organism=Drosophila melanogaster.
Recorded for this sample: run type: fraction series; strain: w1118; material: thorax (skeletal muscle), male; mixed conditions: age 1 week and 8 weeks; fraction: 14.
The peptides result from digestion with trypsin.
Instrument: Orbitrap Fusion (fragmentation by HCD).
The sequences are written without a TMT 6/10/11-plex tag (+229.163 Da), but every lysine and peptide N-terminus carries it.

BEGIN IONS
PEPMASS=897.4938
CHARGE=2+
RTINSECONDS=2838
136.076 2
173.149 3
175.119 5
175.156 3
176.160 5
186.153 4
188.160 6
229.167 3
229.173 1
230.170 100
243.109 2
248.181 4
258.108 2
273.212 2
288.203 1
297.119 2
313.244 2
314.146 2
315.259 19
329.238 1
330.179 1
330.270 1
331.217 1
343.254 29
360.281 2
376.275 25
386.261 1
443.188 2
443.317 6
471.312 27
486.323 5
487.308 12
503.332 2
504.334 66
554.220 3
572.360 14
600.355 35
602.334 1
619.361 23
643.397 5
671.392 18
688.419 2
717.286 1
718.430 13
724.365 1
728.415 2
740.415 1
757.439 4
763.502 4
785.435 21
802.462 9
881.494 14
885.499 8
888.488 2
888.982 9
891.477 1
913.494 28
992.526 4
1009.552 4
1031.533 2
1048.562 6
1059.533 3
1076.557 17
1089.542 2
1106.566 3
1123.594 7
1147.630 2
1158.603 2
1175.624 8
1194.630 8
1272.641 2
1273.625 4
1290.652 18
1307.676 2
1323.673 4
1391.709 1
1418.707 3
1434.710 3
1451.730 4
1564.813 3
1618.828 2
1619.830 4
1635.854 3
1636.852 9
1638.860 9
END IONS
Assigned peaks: 376.275 is y1, 504.334 is y2, 619.361 is y3, 718.430 is y4, 881.494 is y5, 1009.552 is y6, 1123.594 is y7, 1194.630 is y8, 1323.673 is y9, 1451.730 is y10, 343.254 is b1, 471.312 is b2, 600.355 is b3, 671.392 is b4, 785.435 is b5, 913.494 is b6, 1076.557 is b7, 1175.624 is b8, 1290.652 is b9, 1418.707 is b10, 486.323 is y2-H2O, 487.308 is y2-NH3, 602.334 is y3-NH3, 992.526 is y6-NH3, 1106.566 is y7-NH3, 1434.710 is y10-NH3, 1059.533 is b7-NH3, 1158.603 is b8-NH3, 1272.641 is b9-H2O, 1273.625 is b9-NH3, 315.259 is a1, 443.317 is a2, 572.360 is a3, 643.397 is a4, 757.439 is a5, 885.499 is a6, 1048.562 is a7, 1147.630 is a8, 888.488 is prec-H2O++, 888.982 is prec-NH3++, 243.109 is int(NQ), 258.108 is int(QE), 314.146 is int(ANQ), 443.188 is int(QEAN), 136.076 is immonium Y, 230.170 is cleaved tag
Proposed peptide: LQEANQYVDQK
Estimated confidence: 0.99
Monoisotopic mass: 1792.9725 Da | Mass error: +0.3 ppm | Share of listed intensity explained: 84% | Bonds covered: 10 of 10